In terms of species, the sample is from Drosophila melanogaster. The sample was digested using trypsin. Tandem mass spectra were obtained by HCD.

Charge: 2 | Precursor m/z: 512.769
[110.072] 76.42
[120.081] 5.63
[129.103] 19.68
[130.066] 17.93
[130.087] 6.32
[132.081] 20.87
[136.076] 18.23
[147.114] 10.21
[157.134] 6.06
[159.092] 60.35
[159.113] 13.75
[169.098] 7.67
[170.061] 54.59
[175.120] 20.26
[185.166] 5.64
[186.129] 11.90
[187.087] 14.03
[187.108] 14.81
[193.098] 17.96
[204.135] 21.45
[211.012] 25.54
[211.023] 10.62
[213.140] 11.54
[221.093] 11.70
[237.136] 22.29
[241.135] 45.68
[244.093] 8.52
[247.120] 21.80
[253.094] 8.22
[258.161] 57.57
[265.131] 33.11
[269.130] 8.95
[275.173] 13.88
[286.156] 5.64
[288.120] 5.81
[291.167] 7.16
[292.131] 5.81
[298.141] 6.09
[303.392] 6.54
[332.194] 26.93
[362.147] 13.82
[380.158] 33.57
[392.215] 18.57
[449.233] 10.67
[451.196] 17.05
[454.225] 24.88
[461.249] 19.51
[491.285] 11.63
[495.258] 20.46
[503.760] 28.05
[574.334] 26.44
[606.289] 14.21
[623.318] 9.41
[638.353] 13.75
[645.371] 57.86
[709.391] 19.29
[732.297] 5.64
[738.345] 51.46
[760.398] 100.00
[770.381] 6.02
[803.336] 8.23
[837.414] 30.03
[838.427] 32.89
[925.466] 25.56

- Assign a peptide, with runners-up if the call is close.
  VSEAFVTSGK
Certainty: 90%

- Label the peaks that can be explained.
  y1: 147.114
y2: 204.135
y3: 291.167
y4: 392.215
y5: 491.285
y6: 638.353
y7: 709.391
y8: 838.427
y9: 925.466
b2: 187.108
y1-H2O: 129.103
y1-NH3: 130.087
b2-H2O: 169.098
b3-H2O: 298.141
a2: 159.113
internal-SEA: 288.120
imm. F: 120.081
Further peaks fit a co-eluting peptide: WVDQYGAGK (2+), giving y3 275.173, b2 286.156, y4 332.194, y5 495.258, y6 623.318, y7 738.345, y8 837.414